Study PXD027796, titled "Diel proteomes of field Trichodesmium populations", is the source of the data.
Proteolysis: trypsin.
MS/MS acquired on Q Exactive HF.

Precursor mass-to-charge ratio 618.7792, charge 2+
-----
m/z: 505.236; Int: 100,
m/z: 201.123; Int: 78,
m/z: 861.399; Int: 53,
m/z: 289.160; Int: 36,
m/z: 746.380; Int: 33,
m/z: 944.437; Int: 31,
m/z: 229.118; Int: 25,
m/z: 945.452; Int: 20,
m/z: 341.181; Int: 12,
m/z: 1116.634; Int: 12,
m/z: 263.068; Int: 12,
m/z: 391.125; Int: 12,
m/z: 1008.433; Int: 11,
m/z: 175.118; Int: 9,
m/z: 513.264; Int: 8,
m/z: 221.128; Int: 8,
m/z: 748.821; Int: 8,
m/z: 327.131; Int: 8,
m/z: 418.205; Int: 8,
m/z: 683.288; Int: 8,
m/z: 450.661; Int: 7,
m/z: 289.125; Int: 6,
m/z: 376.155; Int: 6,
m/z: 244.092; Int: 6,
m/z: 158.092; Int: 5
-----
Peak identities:
ion	m/z
y1-NH3	158.092
y1	175.118
a2	201.123
b2	229.118
internal DQ	244.092
internal M(+15.99)D	263.068
y3	289.160
b3	376.155
internal M(+15.99)DQ	391.125
y4	418.205
y5	505.236
y7	746.380
y8	861.399
y9-CH4SO	944.437
y9	1008.433
Suggested sequence: DIM(+15.99)DQISEGGR
Conf.: very strong
Molecular formula: C48H81N15O21S
Calculated monoisotopic mass: 1235.5452 Da
Precursor mass error: -1.1 ppm
Measured neutral mass: 1235.544 Da